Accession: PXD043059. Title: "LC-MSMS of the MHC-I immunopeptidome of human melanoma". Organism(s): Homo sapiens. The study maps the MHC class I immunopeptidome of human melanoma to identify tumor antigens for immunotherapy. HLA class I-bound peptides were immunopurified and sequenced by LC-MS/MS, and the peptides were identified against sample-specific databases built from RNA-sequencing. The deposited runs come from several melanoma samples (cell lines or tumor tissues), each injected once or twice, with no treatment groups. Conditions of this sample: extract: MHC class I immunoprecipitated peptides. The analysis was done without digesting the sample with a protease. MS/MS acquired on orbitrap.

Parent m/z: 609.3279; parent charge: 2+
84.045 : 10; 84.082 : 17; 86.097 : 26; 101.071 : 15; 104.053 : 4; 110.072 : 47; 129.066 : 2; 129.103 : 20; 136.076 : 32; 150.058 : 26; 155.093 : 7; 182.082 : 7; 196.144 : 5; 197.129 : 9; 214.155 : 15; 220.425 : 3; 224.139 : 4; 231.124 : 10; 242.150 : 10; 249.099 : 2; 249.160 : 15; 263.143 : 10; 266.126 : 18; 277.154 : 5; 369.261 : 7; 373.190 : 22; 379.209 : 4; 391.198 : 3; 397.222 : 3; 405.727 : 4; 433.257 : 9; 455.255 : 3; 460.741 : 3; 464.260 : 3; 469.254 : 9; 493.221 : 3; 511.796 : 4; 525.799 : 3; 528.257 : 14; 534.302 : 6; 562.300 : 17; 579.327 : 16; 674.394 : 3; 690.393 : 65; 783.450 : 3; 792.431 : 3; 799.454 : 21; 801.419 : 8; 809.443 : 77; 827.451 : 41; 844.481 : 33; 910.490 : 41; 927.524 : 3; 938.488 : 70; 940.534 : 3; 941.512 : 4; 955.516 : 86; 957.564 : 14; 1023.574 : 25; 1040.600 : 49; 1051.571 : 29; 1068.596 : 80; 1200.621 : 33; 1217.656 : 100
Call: YLREKHQIM
Reliability: almost certain
Also possible: none
Elemental formula: C54H88N16O14S | Error: +2.1 ppm | Bonds covered: 7 of 8 | Organism: Homo sapiens | Residues the ladder does not order: Y1-L2
Assigned peaks:
  84.045 imm(E-H2O)
  84.082 imm(K-NH3)
  86.097 imm(L/I)
  101.071 imm(Q)
  104.053 imm(M)
  110.072 imm(H)
  136.076 imm(Y)
  150.058 y1
  214.155 internal QI-CO
  242.150 internal QI
  249.160 a2
  263.143 y2
  266.126 internal HQ
  277.154 b2
  373.190 y3-H2O
  379.209 internal HQI
  391.198 y3
  433.257 b3
  469.254 b7-H2O^2
  525.799 b8-H2O^2
  528.257 y4
  534.302 a4
  562.300 b4
  690.393 b5
  799.454 a6
  809.443 b6-H2O
  827.451 b6
  938.488 b7-NH3
  941.512 y7
  955.516 b7
  1040.600 a8
  1051.571 b8-NH3
  1068.596 b8